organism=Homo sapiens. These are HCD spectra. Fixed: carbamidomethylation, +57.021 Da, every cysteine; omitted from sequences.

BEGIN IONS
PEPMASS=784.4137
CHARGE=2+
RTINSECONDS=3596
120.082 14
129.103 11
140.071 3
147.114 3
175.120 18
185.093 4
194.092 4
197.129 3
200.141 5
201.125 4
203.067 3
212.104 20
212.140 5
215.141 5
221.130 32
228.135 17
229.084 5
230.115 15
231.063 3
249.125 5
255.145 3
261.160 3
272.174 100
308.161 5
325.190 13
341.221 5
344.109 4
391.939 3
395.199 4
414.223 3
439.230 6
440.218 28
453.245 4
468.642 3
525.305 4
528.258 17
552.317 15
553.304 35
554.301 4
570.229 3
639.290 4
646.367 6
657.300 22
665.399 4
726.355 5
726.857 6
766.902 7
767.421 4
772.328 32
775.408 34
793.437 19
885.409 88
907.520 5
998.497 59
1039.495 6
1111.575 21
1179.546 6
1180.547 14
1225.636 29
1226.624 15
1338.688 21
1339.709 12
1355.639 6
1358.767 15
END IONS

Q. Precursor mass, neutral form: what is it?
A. Evaluating 2 × (m/z − 1.00728) gives 1566.813 Da.

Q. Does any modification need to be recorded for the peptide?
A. No, none.

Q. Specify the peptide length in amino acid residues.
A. It contains 13 residues.

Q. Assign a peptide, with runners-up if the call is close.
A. QTINLILDESHER - 99%

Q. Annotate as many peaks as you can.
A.
175.12 → y(1)
528.26 → y(4)
657.30 → y(5)
772.33 → y(6)
885.41 → y(7)
998.50 → y(8)
1111.58 → y(9)
1225.64 → y(10)
230.12 → b(2)
639.29 → y(5)-H2O
212.10 → b(2)-H2O
325.19 → b(3)-H2O
439.23 → b(4)-H2O
440.22 → b(4)-NH3
552.32 → b(5)-H2O
553.30 → b(5)-NH3
665.40 → b(6)-H2O
775.41 → precursor-H2O++
197.13 → int(TI-H2O)
200.14 → int(IN-CO)
215.14 → int(TI)
228.14 → int(IN)
341.22 → int(INL)

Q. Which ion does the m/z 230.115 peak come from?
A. Ion b(2) is the peak at m/z 230.115: the first 2 residues (QT), charge 1+.